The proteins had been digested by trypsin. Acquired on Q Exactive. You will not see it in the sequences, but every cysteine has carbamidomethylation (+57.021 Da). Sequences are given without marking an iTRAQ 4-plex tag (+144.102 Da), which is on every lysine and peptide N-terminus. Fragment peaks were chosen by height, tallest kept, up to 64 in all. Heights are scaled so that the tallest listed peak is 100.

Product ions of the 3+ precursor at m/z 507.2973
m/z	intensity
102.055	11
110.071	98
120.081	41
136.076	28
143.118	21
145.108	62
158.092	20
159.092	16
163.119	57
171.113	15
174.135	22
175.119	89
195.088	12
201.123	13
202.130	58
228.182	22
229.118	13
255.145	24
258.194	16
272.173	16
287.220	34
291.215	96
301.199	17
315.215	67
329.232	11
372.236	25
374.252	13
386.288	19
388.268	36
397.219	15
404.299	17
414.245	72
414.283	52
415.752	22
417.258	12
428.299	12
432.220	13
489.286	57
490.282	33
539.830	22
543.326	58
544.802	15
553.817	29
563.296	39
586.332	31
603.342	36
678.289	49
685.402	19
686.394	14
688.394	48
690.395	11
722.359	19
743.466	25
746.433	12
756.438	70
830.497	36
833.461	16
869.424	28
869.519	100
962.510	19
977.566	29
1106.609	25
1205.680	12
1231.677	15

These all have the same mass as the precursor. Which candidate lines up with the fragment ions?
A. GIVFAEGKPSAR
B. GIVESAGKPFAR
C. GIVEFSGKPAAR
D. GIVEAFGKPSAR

Candidate C. Matched b and y ions per candidate: 8 for A, 12 for B, 16 for C and 11 for D.

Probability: 99%
Annotated peaks: {"175.119": "y(1)", "414.245": "y(4)", "743.466": "y(6)", "372.236": "y(6)++", "830.497": "y(7)", "415.752": "y(7)++", "977.566": "y(8)", "489.286": "y(8)++", "1106.609": "y(9)", "1205.680": "y(10)", "603.342": "y(10)++", "202.130": "b(1)", "315.215": "b(2)", "414.283": "b(3)", "543.326": "b(4)", "690.395": "b(5)", "158.092": "y(1)-NH3", "397.219": "y(4)-NH3", "544.802": "y(9)-H2O++", "174.135": "a(1)", "287.220": "a(2)", "386.288": "a(3)", "201.123": "internal VE-CO", "229.118": "internal VE", "417.258": "internal SGK", "102.055": "imm E", "120.081": "imm F", "145.108": "cleaved tag"}